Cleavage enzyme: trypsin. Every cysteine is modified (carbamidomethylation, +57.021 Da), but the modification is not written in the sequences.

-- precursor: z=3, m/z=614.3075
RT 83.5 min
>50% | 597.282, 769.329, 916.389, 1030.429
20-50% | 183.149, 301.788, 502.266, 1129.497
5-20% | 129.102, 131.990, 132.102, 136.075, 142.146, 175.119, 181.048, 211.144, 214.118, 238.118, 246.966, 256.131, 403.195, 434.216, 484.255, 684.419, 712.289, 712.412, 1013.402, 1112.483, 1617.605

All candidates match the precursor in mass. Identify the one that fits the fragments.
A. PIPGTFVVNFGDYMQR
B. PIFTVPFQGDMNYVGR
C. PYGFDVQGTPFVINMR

The answer is PIPGTFVVNFGDYMQR, option A.

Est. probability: 99%
Peak annotations:
136.075 imm. Y
175.119 y1
183.149 a2
211.144 b2
214.118 int. VN
238.118 int. PGT-H2O
256.131 int. PGT
403.195 int. PGTF
434.216 y3
502.266 int. PGTFV
597.282 y4
712.412 b7
769.329 y6
916.389 y7
1013.402 y8-NH3
1030.429 y8
1112.483 y9-NH3
1129.497 y9